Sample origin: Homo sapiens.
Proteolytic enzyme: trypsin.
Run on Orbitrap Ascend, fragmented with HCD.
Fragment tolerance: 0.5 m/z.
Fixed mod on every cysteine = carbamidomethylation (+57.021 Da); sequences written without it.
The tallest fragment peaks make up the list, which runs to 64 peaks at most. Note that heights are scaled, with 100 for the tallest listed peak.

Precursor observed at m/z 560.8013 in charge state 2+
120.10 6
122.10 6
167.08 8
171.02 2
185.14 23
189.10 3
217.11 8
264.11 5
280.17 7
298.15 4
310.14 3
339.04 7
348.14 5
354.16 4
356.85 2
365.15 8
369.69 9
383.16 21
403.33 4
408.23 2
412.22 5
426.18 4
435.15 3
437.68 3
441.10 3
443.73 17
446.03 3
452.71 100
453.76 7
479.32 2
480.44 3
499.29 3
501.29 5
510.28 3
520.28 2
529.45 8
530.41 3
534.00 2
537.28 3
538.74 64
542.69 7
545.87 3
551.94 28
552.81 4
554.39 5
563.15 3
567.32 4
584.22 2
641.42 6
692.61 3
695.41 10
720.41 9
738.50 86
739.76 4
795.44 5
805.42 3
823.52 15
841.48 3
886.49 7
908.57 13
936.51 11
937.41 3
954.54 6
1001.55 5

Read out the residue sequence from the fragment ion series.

At charge 2+, a precursor m/z of 560.8013 gives a neutral mass of 1119.588 Da.

The y ladder begins at 19.018 (water plus a proton) and is read from the C-terminus:
y ion 185.14: +166.12 = residues left unassigned
y ion 554.39: +369.25 = residues left unassigned
y ion 641.42: +87.03 = S
y ion 738.50: +97.08 = P
Delta mass, final y ion to intact peptide (MH+): 382.10 = residues left unassigned

Series: b; read from: N-terminus; start: a proton (1.007):
b2 217.11: +216.10 = a mass that would fit D + T, or E + S
b ion 383.16: +166.05 = residues left unassigned
b ion 567.32: +184.16 = a mass that would fit A + L/I, or P + S
b ion 695.41: +128.09 = K/Q
b ion 823.52: +128.11 = K/Q
b ion 936.51: +112.99 = L/I
Taking water and the last b ion from MH+ leaves 166.07 = residues left unassigned

That gives {216.10}{166.05}PS(K/Q)(K/Q)L{166.12}; these steps do not settle the rest. L is written for L/I.

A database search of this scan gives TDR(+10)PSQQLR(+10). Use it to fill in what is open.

The gap of 216.10 is TD, calculated 216.075.
The gap of 166.05 is R(+10), calculated 166.109.
The gap of 166.12 is R(+10), calculated 166.109.
Peptide mass: 1119.590 Da (calculated).

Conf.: near certain, 99%
Explained peaks:
- 185.14: y1
- 189.10: a2
- 217.11: b2
- 365.15: b3-H2O
- 369.69: y6^2
- 383.16: b3
- 443.73: y7-H2O^2
- 452.71: y7^2
- 510.28: y8^2
- 551.94: precursor-H2O^2
- 554.39: y4
- 567.32: b5
- 641.42: y5
- 695.41: b6
- 720.41: y6-H2O
- 738.50: y6
- 795.44: a7
- 805.42: b7-H2O
- 823.52: b7
- 886.49: y7-H2O
- 908.57: a8
- 936.51: b8
- 937.41: b8 isotope
- 1001.55: y8-H2O